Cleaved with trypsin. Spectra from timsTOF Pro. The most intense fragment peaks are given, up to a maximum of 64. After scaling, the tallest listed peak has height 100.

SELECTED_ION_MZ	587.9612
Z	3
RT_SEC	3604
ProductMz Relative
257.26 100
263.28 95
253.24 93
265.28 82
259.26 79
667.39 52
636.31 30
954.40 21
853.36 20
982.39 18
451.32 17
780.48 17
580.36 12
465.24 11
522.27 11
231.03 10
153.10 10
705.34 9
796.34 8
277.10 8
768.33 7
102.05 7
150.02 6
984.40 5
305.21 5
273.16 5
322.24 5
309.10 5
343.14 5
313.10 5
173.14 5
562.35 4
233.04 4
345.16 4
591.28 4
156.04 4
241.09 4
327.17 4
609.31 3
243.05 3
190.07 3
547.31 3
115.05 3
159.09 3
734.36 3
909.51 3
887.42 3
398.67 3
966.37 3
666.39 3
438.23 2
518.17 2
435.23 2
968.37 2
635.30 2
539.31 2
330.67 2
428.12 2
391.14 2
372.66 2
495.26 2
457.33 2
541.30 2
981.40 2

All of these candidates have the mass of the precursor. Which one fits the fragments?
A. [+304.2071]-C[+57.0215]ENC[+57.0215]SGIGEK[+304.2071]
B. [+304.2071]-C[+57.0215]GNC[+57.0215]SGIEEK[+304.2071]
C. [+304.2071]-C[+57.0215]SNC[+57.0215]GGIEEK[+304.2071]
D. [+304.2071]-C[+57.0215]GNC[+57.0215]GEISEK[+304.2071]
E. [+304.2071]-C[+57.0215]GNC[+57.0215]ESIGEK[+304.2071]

Option D: [+304.2071]-C[+57.0215]GNC[+57.0215]GEISEK[+304.2071].

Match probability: 0.99
Labelled peaks:
- 451.32: y(1)
- 465.24: b(1)
- 522.27: b(2)
- 562.35: y(2)-H2O
- 580.36: y(2)
- 636.31: b(3)
- 667.39: y(3)
- 780.48: y(4)
- 796.34: b(4)
- 853.36: b(5)
- 909.51: y(5)
- 954.40: a(6)
- 982.39: b(6)